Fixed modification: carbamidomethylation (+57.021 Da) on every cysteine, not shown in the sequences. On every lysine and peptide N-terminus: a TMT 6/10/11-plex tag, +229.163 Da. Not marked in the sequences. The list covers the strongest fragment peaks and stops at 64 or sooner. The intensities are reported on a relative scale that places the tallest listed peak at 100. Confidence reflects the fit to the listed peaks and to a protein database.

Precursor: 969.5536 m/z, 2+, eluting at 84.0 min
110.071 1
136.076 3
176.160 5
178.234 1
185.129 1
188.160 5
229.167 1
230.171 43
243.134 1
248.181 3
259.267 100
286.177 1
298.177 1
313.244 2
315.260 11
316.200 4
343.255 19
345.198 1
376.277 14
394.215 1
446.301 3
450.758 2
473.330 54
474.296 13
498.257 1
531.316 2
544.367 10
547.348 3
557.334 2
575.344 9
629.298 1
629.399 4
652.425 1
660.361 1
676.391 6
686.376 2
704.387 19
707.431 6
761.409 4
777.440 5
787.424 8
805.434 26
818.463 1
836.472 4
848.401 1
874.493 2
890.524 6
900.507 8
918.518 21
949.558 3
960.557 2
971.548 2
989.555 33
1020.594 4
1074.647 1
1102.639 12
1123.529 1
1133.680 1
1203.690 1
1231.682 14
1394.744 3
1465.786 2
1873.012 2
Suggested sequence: LMTETLALEYAPK
Match confidence: 99%
Calculated mass: 1937.0949 Da
Mass error: -1.2 ppm
Bond coverage: 12 of 12
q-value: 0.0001
From protein: Glucose 1-dehydrogenase (gdh, P12310)
Position in protein: 167-179
Explained peaks:
136.076 imm(Y)
185.129 internal LA
230.171 intact tag
243.134 internal LE
286.177 internal TLA
315.260 a1
343.255 b1
376.277 y1
446.301 a2
473.330 y2
474.296 b2
544.367 y3
547.348 a3
557.334 b3-H2O
575.344 b3
676.391 a4
686.376 b4-H2O
704.387 b4
707.431 y4
777.440 a5
787.424 b5-H2O
805.434 b5
818.463 y5-H2O
836.472 y5
890.524 a6
900.507 b6-H2O
918.518 b6
949.558 y6
960.557 precursor-H2O^2+
971.548 b7-H2O
989.555 b7
1020.594 y7
1074.647 a8
1102.639 b8
1133.680 y8
1203.690 a9
1231.682 b9
1394.744 b10
1465.786 b11

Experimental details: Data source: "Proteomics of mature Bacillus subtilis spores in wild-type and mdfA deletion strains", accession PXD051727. organism=Bacillus subtilis PY79. Sample details: strain: PY79; material: mature spores; extract: high pH reversed-phase peptide fraction; fraction: 5. Proteolysis was carried out with trypsin. The spectra were recorded on Orbitrap Fusion.